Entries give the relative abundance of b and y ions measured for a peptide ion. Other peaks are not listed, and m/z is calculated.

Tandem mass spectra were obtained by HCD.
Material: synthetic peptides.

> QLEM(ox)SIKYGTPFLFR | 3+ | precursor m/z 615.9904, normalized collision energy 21
242.150 11 b2
340.200 89 y5²⁺
390.724 11 y6²⁺
564.814 11 y9²⁺
582.340 11 y4
584.289 11 b10²⁺
664.872 11 y11²⁺
679.393 100 y5
718.344 6 b6
738.389 11 y12²⁺
802.911 39 y13²⁺
837.462 11 y7
859.453 11 y14²⁺
1000.525 11 y8

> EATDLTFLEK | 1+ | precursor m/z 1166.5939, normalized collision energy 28
147.113 5 y1
201.087 3 b2
276.155 13 y2
302.135 4 b3
389.239 38 y3
417.162 18 b4
530.246 29 b5
536.308 100 y4
631.293 50 b6
637.356 85 y5
750.440 68 y6
778.362 70 b7
865.467 19 y7
891.446 42 b8
966.514 23 y8
1020.488 29 b9
1037.551 12 y9

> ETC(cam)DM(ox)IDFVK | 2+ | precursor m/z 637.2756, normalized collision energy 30
147.113 100 y1
231.098 20 b2
246.181 46 y2
393.250 57 y3
508.277 98 y4
522.230 72 y8²⁺
572.754 14 y9²⁺
621.361 54 y5
768.396 39 y6
881.302 4 b7
883.423 92 y7
1043.454 62 y8

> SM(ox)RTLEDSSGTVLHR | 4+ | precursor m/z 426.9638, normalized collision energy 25
156.593 2 y2²⁺
175.119 33 y1
213.135 11 y3²⁺
235.075 4 b2
246.615 15 b4²⁺
262.669 5 y4²⁺
286.159 3 y8³⁺
303.157 12 b5²⁺
312.178 57 y2
313.193 19 y5²⁺
341.703 26 y6²⁺
367.679 19 b6²⁺
385.219 40 y7²⁺
391.176 3 b3
405.211 3 y11³⁺
425.192 16 b7²⁺
425.262 96 y3
428.735 56 y8²⁺
468.708 6 b8²⁺
486.249 100 y9²⁺
490.927 19 y13³⁺
492.223 27 b4
524.330 38 y4
539.939 10 y14³⁺
550.770 36 y10²⁺
605.308 42 b5
625.378 7 y5
682.399 29 y6
734.350 6 b6
769.432 14 y7
849.377 6 b7

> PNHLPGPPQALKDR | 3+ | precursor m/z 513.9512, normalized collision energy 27
175.119 7 y1
212.103 4 b2
349.162 18 b3
357.190 7 b7²⁺
414.240 7 y7²⁺
418.241 4 y3
462.246 21 b4
462.767 21 y8²⁺
469.746 4 b9²⁺
491.277 11 y9²⁺
505.264 7 b10²⁺
531.325 4 y4
539.804 100 y10²⁺
596.346 18 y11²⁺
602.362 11 y5
616.320 11 b6
664.875 7 y12²⁺
730.421 7 y6
827.473 18 y7
1078.600 7 y10

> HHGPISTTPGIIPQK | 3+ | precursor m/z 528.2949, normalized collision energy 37
147.113 9 y1
215.103 5 b4²⁺
271.645 11 b5²⁺
275.125 35 b2
275.171 4 y2
315.161 6 b6²⁺
332.147 16 b3
365.685 2 b7²⁺
372.224 100 y3
376.737 29 y7²⁺
485.308 11 y4
542.283 17 b5
598.392 3 y5
629.315 5 b6
655.414 15 y6
730.363 3 b7
752.466 36 y7
831.411 3 b8
853.514 2 y8